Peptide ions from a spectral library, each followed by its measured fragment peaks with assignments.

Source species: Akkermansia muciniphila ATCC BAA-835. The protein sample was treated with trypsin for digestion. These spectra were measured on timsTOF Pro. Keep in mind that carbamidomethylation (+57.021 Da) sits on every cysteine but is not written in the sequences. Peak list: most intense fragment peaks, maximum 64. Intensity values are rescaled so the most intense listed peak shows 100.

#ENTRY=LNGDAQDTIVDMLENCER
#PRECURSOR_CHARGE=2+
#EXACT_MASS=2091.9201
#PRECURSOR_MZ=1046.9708
# m/z;Abund;Annotation
578.233;2;y4
707.274;2;y5
714.302;1;b7
815.350;1;b8
820.359;2;y6
910.414;1;
928.437;2;b9
951.399;2;y7
1027.505;2;b10
1066.425;4;y8
1165.496;3;y9
1865.799;2;y16
2074.907;7;
2092.931;100;prec
2094.734;2;
2094.833;6;
Estimated confidence: 90%

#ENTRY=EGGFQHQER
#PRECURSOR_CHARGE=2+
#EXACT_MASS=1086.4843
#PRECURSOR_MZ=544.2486
# m/z;Abund;Annotation
304.159;2;y2
340.661;2;y5-17^2+
345.155;3;
363.166;3;a4
377.159;1;
391.162;2;b4
405.687;1;
414.192;3;y6-17^2+
422.704;1;y6^2+
423.205;2;
432.218;12;y3
470.725;1;y8-18^2+
519.218;2;b5
526.239;2;
526.730;2;
527.230;3;
569.276;19;y4
610.261;2;
628.279;2;
638.269;1;b6-18
680.310;3;y5-17
697.333;11;y5
784.331;2;b7
844.401;1;y6
845.405;1;
901.424;12;y7
941.413;1;y8-17
958.436;2;
958.448;12;y8
1069.478;48;
1086.541;1;
1087.423;1;
1087.487;100;prec
Estimated confidence: 99%

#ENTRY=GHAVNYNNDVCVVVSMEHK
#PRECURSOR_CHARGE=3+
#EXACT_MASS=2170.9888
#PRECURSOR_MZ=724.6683
# m/z;Abund;Annotation
232.111;2;
379.172;2;
397.209;2;
413.215;2;y3
415.213;2;y7^2+
464.750;2;y8^2+
479.233;6;b5
486.217;6;
529.245;2;
544.761;7;y9^2+
568.745;2;
577.253;3;
594.297;2;y10^2+
599.303;4;
605.740;2;
608.760;3;
610.259;2;
614.244;3;b11-17^2+
621.227;3;
622.757;4;b11^2+
626.789;2;
631.283;20;y5
642.298;7;b6
648.769;2;
651.807;2;y11^2+
663.293;5;b12-18^2+
663.784;2;b12-17^2+
672.292;3;b12^2+
672.801;9;
706.329;3;
715.833;3;
718.994;5;prec-17^3+
719.660;4;
730.351;24;y6
756.346;6;b7
811.410;2;y7-18
829.420;25;y7
849.372;9;
869.373;3;
870.388;2;b8
928.484;8;y8
950.355;3;
962.446;3;
968.390;4;b9-17
969.341;2;
985.407;23;b9
1037.462;2;
1039.449;3;
1084.477;11;b10
1088.515;10;y9
1188.554;6;
1244.506;10;b11
1245.569;12;
1344.592;10;
1426.625;4;
1442.640;6;b13
1541.711;4;b14
1693.753;2;y14
1807.806;3;y15
1906.874;2;y16
1977.910;7;y17
2119.927;3;
2137.940;5;
2170.985;100;
Estimated confidence: 99%

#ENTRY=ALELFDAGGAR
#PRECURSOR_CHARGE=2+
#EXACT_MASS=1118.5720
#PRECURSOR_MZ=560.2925
# m/z;Abund;Annotation
215.132;2;
215.140;2;int LE-28
243.131;3;int LE
243.137;3;
263.102;1;int FD
287.174;1;
303.178;1;y3
314.171;24;b3
347.169;2;y7^2+
356.217;2;int LEL
360.199;12;y4
399.258;5;a4
427.254;9;b4
431.234;21;y5
459.224;1;y9-18^2+
461.238;2;
487.216;5;
529.301;2;
530.256;1;
546.261;53;y6
551.288;2;prec-18^2+
558.255;3;
574.323;2;b5
576.265;1;
647.302;2;
675.315;2;y7-18
693.329;100;y7
694.075;1;
751.371;2;
806.413;52;y8
850.436;2;
917.445;5;y9-18
935.415;2;
935.455;40;y9
1006.513;1;
1048.537;5;y10
1102.575;2;
1119.576;4;prec
Estimated confidence: 99%